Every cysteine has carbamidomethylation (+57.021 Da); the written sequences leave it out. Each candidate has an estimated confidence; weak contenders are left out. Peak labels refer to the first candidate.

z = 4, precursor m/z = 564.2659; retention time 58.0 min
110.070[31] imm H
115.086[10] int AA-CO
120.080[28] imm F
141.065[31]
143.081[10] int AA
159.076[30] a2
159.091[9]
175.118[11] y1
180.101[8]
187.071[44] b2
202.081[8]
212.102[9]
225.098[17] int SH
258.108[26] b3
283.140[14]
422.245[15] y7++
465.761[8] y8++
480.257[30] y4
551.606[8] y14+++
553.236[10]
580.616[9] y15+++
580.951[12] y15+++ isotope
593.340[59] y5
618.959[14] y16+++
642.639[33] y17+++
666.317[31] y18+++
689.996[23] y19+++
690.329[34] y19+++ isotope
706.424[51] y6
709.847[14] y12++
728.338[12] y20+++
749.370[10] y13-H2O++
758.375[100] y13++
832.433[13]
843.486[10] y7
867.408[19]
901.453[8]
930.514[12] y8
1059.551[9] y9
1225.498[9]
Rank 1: ADAAADSHPTEEESHLISAFR (prob. 99%)
Formula: C95H144N28O36
Precursor mass error: +2.1 ppm
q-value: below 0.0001
Taxon: Toxoplasma gondii

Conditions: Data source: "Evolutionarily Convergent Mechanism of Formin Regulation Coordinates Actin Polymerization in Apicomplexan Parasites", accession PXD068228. The sample derives from Toxoplasma gondii ME49. Experimental condition: strain: ME49; extract: in-gel tryptic digest. Proteolysis: trypsin. Run on Orbitrap Eclipse.